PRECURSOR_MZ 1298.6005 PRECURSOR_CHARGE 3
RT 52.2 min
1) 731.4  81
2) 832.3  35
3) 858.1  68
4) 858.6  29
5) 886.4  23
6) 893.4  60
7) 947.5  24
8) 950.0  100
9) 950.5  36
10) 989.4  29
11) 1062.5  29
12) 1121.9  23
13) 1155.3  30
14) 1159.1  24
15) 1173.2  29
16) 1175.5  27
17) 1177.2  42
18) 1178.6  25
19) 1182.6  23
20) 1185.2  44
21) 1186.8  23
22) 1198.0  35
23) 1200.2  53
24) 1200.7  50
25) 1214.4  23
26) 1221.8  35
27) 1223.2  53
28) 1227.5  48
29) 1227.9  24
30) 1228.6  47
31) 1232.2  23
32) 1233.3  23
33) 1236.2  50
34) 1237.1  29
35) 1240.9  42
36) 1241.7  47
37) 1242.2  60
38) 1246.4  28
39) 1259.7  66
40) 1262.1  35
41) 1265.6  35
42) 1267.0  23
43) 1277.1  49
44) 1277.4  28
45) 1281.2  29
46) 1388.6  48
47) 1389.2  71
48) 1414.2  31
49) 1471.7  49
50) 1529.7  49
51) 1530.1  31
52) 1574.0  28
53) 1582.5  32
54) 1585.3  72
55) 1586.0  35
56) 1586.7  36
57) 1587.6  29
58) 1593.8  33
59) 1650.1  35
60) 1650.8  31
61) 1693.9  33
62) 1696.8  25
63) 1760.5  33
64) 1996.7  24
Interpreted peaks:
731.4 y(6)
832.3 y(7)
858.1 y(15)++
947.5 y(8)
950.0 y(17)++
989.4 b(18)-H2O++
1062.5 y(9)
1178.6 y(32)+++
1182.6 b(10)
1200.2 y(22)++
1227.5 y(33)+++
1388.6 y(12)
1414.2 y(26)++
1471.7 y(27)++
1582.5 b(29)++
1650.1 y(30)++
1696.8 y(15)-H2O
Best candidate: TLM(ox)M(ox)SLQDDDQNAGTTQIIAKPTPNDDDTPFQPSR (0.90)
Modified residues: oxidation on M3 and oxidation on M4
Formula: C161H257N45O63S2
Calculated mass: 3892.7731 Da
Precursor mass error: +1.7 ppm
Explained intensity: 30%
Measured neutral mass: 3892.780 Da

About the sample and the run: The sample was prepared from Arabidopsis thaliana. Recorded for this sample: strain: Col-0; material: seedlings; time: 12 days growth; extract: Strep-Tactin affinity purification of TST-AGO1 complexes. Proteins were subjected to digestion with trypsin. Run on Orbitrap Fusion, fragmented with CID. Low-resolution MS/MS; allow 0.5 m/z on fragment masses.